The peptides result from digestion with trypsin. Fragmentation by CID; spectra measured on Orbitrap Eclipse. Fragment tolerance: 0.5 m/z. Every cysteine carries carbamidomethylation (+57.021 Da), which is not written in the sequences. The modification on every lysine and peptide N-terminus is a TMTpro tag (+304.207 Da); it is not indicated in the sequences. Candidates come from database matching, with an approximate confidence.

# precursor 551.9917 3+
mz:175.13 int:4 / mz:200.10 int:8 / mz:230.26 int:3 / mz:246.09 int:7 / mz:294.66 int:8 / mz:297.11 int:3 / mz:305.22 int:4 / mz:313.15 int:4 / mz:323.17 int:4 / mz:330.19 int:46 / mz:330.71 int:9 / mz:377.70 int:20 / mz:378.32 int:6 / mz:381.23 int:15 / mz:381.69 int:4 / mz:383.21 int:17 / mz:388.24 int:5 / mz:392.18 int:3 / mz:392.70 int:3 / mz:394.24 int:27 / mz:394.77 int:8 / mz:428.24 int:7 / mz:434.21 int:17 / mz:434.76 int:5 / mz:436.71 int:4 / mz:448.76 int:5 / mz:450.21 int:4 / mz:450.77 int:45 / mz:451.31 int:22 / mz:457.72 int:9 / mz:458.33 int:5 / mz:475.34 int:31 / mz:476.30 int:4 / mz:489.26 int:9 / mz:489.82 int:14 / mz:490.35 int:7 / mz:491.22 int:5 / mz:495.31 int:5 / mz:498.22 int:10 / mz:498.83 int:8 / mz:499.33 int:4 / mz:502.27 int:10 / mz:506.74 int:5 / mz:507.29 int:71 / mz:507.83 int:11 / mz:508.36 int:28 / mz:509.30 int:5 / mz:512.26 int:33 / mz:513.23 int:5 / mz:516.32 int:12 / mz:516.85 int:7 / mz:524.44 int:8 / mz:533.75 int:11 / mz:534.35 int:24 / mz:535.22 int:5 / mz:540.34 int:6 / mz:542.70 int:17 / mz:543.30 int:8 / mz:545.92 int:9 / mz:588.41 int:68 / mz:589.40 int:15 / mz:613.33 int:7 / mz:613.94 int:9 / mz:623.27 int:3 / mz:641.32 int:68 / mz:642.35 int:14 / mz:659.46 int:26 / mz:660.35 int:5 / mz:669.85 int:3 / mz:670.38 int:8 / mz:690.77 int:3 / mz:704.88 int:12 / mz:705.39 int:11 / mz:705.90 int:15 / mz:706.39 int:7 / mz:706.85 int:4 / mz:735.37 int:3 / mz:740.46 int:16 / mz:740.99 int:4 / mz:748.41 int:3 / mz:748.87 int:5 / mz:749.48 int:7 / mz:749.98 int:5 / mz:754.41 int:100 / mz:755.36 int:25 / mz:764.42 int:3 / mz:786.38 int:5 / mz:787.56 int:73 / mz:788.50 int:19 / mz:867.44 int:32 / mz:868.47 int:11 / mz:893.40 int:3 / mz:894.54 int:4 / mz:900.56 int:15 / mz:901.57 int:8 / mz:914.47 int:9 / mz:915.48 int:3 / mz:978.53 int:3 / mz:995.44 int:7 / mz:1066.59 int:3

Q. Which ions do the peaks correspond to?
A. 175.13 is y1; 246.09 is y2; 330.19 is b4++; 377.70 is y6++; 383.21 is y3; 394.24 is y10+++ or b5++; 434.21 is y7++; 450.77 is b6++; 475.34 is b2; 476.30 is b2 M+1; 489.26 is y8-H2O++; 507.29 is b7++; 512.26 is y4; 513.23 is y4 M+1; 533.75 is y9++; 588.41 is b3; 589.40 is b3 M+1; 623.27 is y5-H2O; 641.32 is y5; 642.35 is y5 M+1; 659.46 is b4; 660.35 is b4 M+1; 704.88 is b10++; 740.46 is b11++; 754.41 is y6; 755.36 is y6 M+1; 787.56 is b5; 788.50 is b5 M+1; 867.44 is y7; 868.47 is y7 M+1; 900.56 is b6; 901.57 is b6 M+1; 995.44 is y8; 1066.59 is y9

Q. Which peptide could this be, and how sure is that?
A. AVIAQILEEHAR
Est. probability: 99%
Could also be: n/a